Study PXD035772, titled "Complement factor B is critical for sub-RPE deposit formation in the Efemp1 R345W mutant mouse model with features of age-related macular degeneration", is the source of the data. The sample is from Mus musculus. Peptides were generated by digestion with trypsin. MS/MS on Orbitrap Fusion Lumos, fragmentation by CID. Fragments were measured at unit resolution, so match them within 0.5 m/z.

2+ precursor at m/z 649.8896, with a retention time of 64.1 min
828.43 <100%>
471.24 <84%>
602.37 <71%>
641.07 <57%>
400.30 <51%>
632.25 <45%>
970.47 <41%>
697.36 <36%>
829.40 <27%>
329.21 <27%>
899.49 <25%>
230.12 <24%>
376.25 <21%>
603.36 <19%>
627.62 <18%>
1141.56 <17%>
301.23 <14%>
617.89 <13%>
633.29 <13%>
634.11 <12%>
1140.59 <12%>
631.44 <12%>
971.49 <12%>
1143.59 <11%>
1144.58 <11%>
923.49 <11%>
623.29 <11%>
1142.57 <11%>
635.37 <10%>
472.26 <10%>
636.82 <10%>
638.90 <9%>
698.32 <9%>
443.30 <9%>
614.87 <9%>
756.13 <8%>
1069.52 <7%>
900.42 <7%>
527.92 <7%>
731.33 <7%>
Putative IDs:
#1 (tmt)-VAAPEPEK(tmt) 99%
Chemical formula: C53[13C]8H101N11[15N]2O17
Theoretical neutral mass: 1297.7647 Da
Matched intensity: 70%
Bond coverage: 6 of 7
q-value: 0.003
Protein: Inhibitor of nuclear factor kappa-B kinase-interacting protein (Ikbip, Q9DBZ1)
Observed mass: 1297.765 Da
Assigned peaks:
* 376.25 = y1
* 602.37 = y3
* 731.33 = y4
* 828.43 = y5
* 899.49 = y6
* 970.47 = y7
* 329.21 = b1
* 400.30 = b2
* 471.24 = b3
* 697.36 = b5
* 923.49 = b7
* 301.23 = a1
* 443.30 = a3
* 641.07 = p-18^2
* 472.26 = b3 isotope
* 603.36 = y3 isotope
* 698.32 = b5 isotope
* 829.40 = y5 isotope
* 900.42 = y6 isotope
* 971.49 = y7 isotope